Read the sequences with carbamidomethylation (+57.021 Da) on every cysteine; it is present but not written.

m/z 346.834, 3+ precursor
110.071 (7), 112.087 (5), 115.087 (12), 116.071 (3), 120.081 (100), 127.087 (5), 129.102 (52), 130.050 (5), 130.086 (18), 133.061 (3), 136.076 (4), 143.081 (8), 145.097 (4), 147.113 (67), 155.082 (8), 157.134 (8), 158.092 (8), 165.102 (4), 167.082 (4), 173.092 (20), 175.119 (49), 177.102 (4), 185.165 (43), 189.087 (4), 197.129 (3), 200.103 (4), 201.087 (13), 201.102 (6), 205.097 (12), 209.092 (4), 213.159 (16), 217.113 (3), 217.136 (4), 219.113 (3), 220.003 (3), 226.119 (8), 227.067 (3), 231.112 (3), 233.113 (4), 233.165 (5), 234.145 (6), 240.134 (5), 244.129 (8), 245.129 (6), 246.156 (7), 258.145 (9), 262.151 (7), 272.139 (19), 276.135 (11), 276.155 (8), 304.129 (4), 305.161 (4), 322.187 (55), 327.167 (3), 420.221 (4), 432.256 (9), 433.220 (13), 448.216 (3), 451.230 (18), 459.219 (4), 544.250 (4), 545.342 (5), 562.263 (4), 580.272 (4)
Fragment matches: y_1 +R = 175.119; y_2 +F = 322.187; y_3 +E = 451.230; y_3++ = 226.119; y_4 +E = 580.272; b_2 +N[Deamidated]K = 244.129; b_3++ +T = 173.092; b_4 +N = 459.219; y_1-NH3 = 158.092; y_2-NH3 = 305.161; y_3-H2O = 433.220; y_3-H2O++ = 217.113; y_4-H2O = 562.263; b_3-H2O = 327.167; imm. R-NH3 = 112.087; imm. F = 120.081
Likeliest peptide: N[Deamidated]KTNEEFR
Estimated probability: 98%
Modifications: deamidation on N1; Calculated monoisotopic mass: 1037.4778 Da; Explained intensity: 40%; Bonds covered: 6 of 7; Source protein: Serine-protein kinase ATM (ATM, Q13315); Taxon: Homo sapiens; Order not fixed by the main ion series: N1-K2

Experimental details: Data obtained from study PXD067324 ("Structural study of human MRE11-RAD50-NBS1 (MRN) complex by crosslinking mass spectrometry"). Species of origin: Homo sapiens. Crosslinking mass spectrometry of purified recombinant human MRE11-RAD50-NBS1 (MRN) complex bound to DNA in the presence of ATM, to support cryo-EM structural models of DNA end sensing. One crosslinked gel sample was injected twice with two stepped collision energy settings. Conditions of this sample: material: purified recombinant MRN complex with ATM and DNA; strain: Expi293F (expression host); treatment: BS3 crosslinking with 80 bp dsDNA, ATP and ATM; extract: in-gel trypsin digest. Protease used: trypsin. Source instrument: Orbitrap Exploris 480. The peak lists were processed by MaxQuant, which moves fragments of known charge to their 1+ m/z.